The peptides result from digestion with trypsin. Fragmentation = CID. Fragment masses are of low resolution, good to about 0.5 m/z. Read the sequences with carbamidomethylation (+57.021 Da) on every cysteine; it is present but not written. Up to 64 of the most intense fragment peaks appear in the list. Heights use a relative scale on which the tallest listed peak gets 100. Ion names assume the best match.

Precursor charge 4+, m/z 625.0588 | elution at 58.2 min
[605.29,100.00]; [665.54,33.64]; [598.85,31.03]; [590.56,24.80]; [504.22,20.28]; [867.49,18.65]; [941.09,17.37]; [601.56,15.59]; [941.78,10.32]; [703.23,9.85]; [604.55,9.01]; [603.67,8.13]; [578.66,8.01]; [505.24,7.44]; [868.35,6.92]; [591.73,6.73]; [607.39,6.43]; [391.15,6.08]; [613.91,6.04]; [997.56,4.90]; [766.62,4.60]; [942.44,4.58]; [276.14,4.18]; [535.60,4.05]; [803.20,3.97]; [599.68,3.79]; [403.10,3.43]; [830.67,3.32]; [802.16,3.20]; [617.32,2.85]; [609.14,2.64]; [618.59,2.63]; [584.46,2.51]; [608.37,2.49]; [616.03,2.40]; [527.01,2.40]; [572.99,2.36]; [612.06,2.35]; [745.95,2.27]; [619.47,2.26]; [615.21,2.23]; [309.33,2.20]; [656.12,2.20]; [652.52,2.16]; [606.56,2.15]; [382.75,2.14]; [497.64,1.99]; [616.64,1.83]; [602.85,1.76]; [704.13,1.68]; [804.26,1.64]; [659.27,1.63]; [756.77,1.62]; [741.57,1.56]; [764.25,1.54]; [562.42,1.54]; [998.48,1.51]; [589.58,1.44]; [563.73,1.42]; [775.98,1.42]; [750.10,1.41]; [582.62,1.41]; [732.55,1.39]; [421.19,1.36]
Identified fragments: no assignments
Candidates: unassigned
Observed mass: 2496.206 Da